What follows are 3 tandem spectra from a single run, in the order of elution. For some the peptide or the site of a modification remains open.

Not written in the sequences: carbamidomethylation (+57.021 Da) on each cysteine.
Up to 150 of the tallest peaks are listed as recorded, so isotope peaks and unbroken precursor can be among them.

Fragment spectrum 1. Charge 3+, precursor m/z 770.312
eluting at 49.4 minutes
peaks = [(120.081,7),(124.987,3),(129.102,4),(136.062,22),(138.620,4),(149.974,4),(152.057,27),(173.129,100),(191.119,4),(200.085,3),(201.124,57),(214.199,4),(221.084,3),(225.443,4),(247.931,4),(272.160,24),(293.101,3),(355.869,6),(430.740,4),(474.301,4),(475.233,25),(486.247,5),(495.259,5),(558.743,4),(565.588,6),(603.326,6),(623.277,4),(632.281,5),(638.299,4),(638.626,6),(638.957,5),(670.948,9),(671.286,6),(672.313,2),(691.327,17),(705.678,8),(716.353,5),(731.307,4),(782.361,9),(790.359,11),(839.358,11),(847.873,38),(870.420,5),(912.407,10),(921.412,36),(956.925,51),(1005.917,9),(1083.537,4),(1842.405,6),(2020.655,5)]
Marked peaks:
ion	m/z
y4	475.233
y5 +K	603.326
y7++ +KE	430.740
y8++ +E	495.259
b2 +SL	201.124
b3 +A	272.160
y1-H2O	129.102
y8-H2O++	486.247
y12-H3PO4++	691.327
y12-H2O++	731.307
y14-H3PO4++	839.358
y17-H3PO4++	1005.917
a2	173.129
immonium F	120.081
Sequence: SLAFDS(ph)EHS(ph)ADEKEKPCAK [fairly high]

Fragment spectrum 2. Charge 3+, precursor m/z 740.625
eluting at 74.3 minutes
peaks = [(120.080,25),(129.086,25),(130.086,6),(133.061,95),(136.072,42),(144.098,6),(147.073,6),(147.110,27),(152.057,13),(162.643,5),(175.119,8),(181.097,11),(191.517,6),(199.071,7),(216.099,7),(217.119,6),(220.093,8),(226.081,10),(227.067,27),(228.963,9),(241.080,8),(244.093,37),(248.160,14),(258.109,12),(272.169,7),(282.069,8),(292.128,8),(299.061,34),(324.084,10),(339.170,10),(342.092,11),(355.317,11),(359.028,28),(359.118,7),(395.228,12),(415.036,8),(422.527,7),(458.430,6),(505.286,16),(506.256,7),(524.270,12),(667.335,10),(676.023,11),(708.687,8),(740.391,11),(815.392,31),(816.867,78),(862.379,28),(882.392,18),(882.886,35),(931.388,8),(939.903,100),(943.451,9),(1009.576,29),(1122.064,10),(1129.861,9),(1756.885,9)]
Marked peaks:
ion	m/z
y1 +K	147.110
y2 +T	248.160
y3 +F	395.228
y4 +E	524.270
y6 +YQ	815.392
y7 +Q	943.451
y10++ +RAY	667.335
b2 +DQ	244.093
b3 +D	359.118
y1-NH3	130.086
y4-H2O	506.256
y13-H3PO4++	816.867
y14-H3PO4++	882.392
y15-H3PO4++	939.903
b2-H2O	226.081
b2-NH3	227.067
b3-NH3	342.092
a2	216.099
int QE	258.109
int YQ	292.128
immonium F	120.080
y14-H3PO4++ iso1	882.886
Sequence: DQDMDS(ph)DRAYQYQEFTK [high]

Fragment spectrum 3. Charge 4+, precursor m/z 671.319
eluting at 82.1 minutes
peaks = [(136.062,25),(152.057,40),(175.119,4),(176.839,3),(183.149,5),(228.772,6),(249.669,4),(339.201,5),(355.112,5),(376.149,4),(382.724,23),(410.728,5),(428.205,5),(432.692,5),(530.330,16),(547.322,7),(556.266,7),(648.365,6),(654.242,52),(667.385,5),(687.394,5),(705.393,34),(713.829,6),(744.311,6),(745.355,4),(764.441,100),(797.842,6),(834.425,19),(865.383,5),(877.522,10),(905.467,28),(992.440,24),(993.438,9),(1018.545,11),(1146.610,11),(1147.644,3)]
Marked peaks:
ion	m/z
y1 +R	175.119
y4 +ELI	530.330
y5 +H	667.385
y6 +P	764.441
y6++	382.724
y7 +I	877.522
y15++	834.425
b15-H3PO4++	797.842
Sequence: APS(ph)RKDS(ph)LESDSSTAIIPHELIR [very low] / APS(ph)RKDSLES(ph)DSSTAIIPHELIR [very low] / APSRKDSLES(ph)DSS(ph)TAIIPHELIR [very low] / APSRKDSLES(ph)DS(ph)STAIIPHELIR [very low]
The peaks do not settle the modification site.

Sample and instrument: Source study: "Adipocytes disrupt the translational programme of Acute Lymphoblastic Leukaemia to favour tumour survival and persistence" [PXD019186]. The sample was prepared from Homo sapiens. The study asks how bone marrow adipocytes change the signalling of acute lymphoblastic leukaemia cells. Nalm-6 cells were co-cultured with 3T3-L1 adipocytes or pre-adipocytes for 24 or 72 h, then profiled by label-free phosphoproteomics. There were two biological replicates per condition, each injected twice. Nalm-6 cells isolated from co-culture, lysed in urea buffer, reduced, alkylated and trypsin digested; desalted on Oasis HLB, phosphopeptides enriched with TiO2; nanoLC (EASY-Spray C18) Q Exactive Plus, data-dependent top-15 HCD. Experimental condition: strain: Nalm-6; material: leukaemia cells isolated from co-culture; health: acute lymphoblastic leukaemia; medium: RPMI 1640 with 10% FBS; extract: phosphopeptides (TiO2 enrichment). The peptides result from digestion with trypsin.